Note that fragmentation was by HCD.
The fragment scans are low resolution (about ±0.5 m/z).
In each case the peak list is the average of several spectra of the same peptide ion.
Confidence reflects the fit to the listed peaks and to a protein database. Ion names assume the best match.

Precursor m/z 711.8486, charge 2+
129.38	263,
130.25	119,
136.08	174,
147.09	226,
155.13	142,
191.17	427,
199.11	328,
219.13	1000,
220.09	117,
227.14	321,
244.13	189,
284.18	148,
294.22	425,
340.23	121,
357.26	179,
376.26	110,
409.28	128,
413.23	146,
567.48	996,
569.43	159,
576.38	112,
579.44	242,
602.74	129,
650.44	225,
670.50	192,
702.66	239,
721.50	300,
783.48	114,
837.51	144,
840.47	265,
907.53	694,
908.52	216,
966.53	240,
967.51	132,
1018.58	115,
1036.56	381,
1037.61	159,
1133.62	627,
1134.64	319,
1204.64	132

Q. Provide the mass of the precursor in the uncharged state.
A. Neutral mass = 2 × (m/z − 1.00728) = 1421.683 Da.

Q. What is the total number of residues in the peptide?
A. Number of residues: 14.

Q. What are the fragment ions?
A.
- 147.09: y1 +K
- 294.22: y2 +F
- 409.28: y3 +D
- 579.44: y5 +GL
- 650.44: y6 +A
- 721.50: y7 +A
- 907.53: y9 +GE
- 1036.56: y10 +E
- 1133.62: y11 +P
- 567.48: y11^2
- 1204.64: y12 +A
- 219.13: b2 +FA
- 1018.58: y10-H2O
- 191.17: a2
- 908.52: y9 13C
- 1037.61: y10 13C
- 1134.64: y11 13C

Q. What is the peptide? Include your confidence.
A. FAAPEGEAAGLDFK (confidence 99%)